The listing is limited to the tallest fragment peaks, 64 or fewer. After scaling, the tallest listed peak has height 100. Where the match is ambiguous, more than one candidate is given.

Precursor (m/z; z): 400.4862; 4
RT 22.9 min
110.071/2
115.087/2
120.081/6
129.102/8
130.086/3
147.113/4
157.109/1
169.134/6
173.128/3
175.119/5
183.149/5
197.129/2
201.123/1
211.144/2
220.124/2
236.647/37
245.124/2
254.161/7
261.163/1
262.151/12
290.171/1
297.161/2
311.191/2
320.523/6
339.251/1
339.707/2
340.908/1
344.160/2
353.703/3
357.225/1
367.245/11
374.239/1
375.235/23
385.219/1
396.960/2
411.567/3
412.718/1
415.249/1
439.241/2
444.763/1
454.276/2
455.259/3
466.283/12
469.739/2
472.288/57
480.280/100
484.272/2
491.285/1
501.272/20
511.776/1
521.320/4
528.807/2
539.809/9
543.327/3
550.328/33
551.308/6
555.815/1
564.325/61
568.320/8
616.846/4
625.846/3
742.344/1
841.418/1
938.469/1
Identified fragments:
175.119  y1 +R
262.151  y2 +S
375.235  y3 +L
472.288  y4 +P
236.647  y4++
543.327  y5 +A
491.285  y10++
539.809  y11++ +P
568.320  y12++ +G
616.846  y13++ +P
411.567  y13+++
254.161  b2 +RP
367.245  b3 +L
521.320  b5 +PG
261.163  b5++
444.763  b9++
480.280  b10++ +A
320.523  b10+++
528.807  b11++ +P
564.325  b12++ +A
157.109  y1-H2O
245.124  y2-NH3
357.225  y3-H2O
454.276  y4-H2O
455.259  y4-NH3
555.815  b12-NH3++
339.251  a3
173.128  internal-LS-CO
183.149  internal-PL-CO
201.123  internal-LS
211.144  internal-PL
439.241  internal-PGRGA
Possible sequences:
- RPLPGPGRGAPAPLSR (99%)
Modifications: none; Formula: C70H119N25O18; Theoretical neutral mass: 1597.9165 Da; Precursor mass error: -0.5 ppm; Cleavages seen: 12 of 15

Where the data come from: Experimental condition: run type: standard. Dissociation method: HCD. Material: synthetic peptides.